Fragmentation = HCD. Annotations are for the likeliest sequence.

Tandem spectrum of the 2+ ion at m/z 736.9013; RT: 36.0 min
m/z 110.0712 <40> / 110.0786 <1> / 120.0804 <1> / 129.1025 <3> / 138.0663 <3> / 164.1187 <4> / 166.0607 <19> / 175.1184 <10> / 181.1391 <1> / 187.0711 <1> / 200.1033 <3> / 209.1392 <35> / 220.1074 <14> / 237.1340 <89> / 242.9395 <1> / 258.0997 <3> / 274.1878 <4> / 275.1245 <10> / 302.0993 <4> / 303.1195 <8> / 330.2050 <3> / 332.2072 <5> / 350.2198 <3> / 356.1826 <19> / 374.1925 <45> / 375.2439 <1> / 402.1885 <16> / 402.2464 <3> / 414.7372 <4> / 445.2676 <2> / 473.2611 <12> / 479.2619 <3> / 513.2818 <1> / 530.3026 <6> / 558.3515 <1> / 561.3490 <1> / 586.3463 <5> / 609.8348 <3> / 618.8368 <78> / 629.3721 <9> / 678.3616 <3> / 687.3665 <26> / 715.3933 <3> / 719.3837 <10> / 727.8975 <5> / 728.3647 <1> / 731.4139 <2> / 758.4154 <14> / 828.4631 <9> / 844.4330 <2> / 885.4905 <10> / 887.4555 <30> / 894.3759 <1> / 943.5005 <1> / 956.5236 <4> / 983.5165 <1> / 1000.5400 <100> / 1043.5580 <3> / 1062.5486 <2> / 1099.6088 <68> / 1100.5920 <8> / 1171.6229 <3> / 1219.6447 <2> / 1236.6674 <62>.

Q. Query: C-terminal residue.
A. R = arginine.

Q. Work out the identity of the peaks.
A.
175.1184  y1
274.1878  y2
402.2464  y3
530.3026  y4
629.3721  y5
758.4154  y6
887.4555  y7
1000.5400  y8
1099.6088  y9
1236.6674  y10
618.8368  y10++
687.3665  y11++
237.1340  b2
374.1925  b3
473.2611  b4
586.3463  b5
715.3933  b6
844.4330  b7
943.5005  b8
513.2818  y4-NH3
983.5165  y8-NH3
1219.6447  y10-NH3
609.8348  y10-H2O++
678.3616  y11-H2O++
356.1826  b3-H2O
209.1392  a2
445.2676  a4
558.3515  a5
727.8975  parent-H2O++
275.1245  HH internal
350.2198  HVL internal
479.2619  HVLE internal
110.0712  Imm-H

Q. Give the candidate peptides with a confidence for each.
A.
- VHHVLEEVQQVR: 0.99

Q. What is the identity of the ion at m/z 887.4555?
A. Peak at m/z 887.4555, assigned y7: the last 7 residues (EEVQQVR), charge 1+.